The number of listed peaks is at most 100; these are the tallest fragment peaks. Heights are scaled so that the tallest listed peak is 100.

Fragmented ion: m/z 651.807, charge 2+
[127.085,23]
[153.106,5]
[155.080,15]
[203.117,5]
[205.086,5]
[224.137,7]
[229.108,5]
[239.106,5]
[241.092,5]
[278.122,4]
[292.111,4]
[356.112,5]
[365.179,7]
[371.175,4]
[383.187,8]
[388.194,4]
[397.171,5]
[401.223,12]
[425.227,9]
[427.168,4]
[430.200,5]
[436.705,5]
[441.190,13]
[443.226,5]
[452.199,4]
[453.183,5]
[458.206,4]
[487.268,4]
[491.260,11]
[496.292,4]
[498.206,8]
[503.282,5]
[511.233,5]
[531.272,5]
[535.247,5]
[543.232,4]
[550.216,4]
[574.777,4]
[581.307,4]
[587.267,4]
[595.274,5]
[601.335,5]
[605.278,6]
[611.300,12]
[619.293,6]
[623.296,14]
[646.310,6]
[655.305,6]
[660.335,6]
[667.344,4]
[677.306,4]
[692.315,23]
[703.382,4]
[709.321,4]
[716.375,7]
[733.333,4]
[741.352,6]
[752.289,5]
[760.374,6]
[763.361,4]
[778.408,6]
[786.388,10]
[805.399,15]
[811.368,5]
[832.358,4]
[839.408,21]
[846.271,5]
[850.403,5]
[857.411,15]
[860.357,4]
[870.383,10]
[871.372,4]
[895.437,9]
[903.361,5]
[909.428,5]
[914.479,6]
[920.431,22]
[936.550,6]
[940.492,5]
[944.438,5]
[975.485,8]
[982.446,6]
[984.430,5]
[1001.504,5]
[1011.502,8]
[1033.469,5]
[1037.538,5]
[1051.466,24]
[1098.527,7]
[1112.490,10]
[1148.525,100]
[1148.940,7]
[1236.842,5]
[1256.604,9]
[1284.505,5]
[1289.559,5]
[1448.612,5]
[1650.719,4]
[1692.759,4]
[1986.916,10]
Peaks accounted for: 205.086: y2 +GE | 292.111: y3 +S | 491.260: y5 +KA | 605.278: y6 +N | 692.315: y7 +S | 805.399: y8 +I | 920.431: y9 +D | 1051.466: y10 +M | 1148.525: y11 +P | 574.777: y11(2+) | 623.296: y12(2+) +P | 155.080: b2 +GP | 383.187: b4 +PM | 498.206: b5 +D | 611.300: b6 +I | 940.492: b9 +SNK | 1011.502: b10 +A | 1098.527: b11 +S | 587.267: y6-H2O | 452.199: y9-NH3(2+) | 1033.469: y10-H2O | 127.085: a2 | 224.137: a3 | 430.200: int DISN
Interpretation: GPPMDISNKASGE
How sure: 99%
Modified residues: none; Theoretical neutral mass: 1301.5922 Da; Share of listed intensity explained: 43%; Bond coverage: 11 of 12; Protein: Transmembrane 9 superfamily member 2 (TM9SF2, Q99805); Neutral mass: 1301.599 Da; Order not fixed by the main ion series: G12-E13

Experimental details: The sample was sourced from Homo sapiens. Experimental condition: run type: fraction series; strain: IHW09031; material: HLA-homozygous B lymphoblastoid cells; medium: RPMI with 15% fetal bovine serum and sodium pyruvate; extract: HLA-DQ-bound peptides (SPVL3 antibody affinity eluate); fraction: RP-HPLC fraction 16. Enzyme field: none; sample not digested. Instrument: TripleTOF 5600.